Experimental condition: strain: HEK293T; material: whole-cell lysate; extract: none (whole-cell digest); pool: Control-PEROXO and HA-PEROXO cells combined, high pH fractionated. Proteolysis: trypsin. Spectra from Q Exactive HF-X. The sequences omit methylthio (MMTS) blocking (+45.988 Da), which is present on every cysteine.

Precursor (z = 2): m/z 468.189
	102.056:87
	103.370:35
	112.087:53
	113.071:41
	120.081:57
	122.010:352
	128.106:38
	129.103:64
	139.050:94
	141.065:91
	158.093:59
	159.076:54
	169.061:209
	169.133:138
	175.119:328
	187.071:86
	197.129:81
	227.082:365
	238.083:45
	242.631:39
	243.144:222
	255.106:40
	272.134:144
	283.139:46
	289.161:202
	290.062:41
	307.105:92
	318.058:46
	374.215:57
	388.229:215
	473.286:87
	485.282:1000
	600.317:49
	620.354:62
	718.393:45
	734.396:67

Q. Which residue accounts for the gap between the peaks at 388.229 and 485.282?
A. The spacing of 97.053 matches proline (P), whose residue mass is 97.053.

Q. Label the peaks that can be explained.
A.
175.119	y1
289.161	y2
388.229	y3
485.282	y4
243.144	y4²⁺
187.071	b2
158.093	y1-NH3
272.134	y2-NH3
169.061	b2-H2O
318.058	b3-H2O
102.056	a1
159.076	a2
169.133	int. PV-CO
197.129	int. PV
112.087	immonium R-NH3

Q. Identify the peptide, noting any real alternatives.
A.
1. EGCDPVNR 99%